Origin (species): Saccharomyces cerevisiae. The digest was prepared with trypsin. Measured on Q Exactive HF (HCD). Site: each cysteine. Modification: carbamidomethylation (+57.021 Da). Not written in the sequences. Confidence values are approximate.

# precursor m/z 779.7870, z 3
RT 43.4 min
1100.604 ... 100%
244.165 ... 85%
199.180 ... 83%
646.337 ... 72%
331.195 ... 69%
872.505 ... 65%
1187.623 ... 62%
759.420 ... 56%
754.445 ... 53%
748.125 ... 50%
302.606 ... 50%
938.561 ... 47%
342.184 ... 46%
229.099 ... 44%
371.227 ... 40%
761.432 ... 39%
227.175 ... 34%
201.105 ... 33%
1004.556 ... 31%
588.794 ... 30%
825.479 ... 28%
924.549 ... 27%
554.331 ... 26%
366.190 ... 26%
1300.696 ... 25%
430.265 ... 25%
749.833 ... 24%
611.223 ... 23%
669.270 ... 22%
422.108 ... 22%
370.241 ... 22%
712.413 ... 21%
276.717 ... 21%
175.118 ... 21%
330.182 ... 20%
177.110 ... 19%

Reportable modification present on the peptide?
None.

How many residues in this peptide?
24 residues in total.

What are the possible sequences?
IISGLGVGGIAVLSPMLISEVSPK
Assignment confidence: 99%
Runners-up: none

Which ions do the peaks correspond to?
244.165 is y2, 331.195 is y3, 430.265 is y4, 646.337 is y6, 759.420 is y7, 872.505 is y8, 1100.604 is y10, 1187.623 is y11, 227.175 is b2, 371.227 is b4, 754.445 is b9, 938.561 is b11, 199.180 is a2, 201.105 is internal PM-CO, 229.099 is internal PM, 342.184 is internal PML

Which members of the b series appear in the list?
b2, b4, b9 and b11.

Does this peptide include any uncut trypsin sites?
The peptide contains none.

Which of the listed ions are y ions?
y2, y3, y4, y6, y7, y8, y10 and y11.